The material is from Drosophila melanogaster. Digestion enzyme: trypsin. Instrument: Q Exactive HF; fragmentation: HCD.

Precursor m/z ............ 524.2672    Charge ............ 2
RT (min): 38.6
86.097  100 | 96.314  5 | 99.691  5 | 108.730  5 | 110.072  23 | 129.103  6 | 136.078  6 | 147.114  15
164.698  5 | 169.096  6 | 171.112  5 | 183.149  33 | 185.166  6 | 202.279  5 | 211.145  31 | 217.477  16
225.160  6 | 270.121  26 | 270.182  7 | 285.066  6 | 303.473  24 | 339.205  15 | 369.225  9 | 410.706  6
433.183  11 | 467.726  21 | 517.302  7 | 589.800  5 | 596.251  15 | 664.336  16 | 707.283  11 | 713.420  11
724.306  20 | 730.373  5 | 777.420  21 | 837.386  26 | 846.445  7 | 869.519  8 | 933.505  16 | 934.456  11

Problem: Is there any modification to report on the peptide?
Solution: No, there is none to report.

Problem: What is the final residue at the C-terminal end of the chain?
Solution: N, asparagine.

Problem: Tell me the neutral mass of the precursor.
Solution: Neutral mass = 2 × (m/z − 1.00728) = 1046.520 Da.

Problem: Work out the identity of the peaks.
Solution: 270.121 y2 +HN, 433.183 y3 +Y, 596.251 y4 +Y, 724.306 y5 +Q, 837.386 y6 +L, 934.456 y7 +P, 467.726 y7++, 211.145 b2 +IP, 707.283 y5-NH3, 183.149 a2, 339.205 PLQ internal, 86.097 immonium L/I, 110.072 immonium H, 136.078 immonium Y

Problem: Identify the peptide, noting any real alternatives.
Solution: IPLQYYHN, high

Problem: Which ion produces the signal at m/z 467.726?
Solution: m/z 467.726, ion y7++, the last 7 residues (PLQYYHN), charge 2+.

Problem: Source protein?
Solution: UDP-glucose 4-epimerase (Gale, Q9W0P5), residues 101 to 108.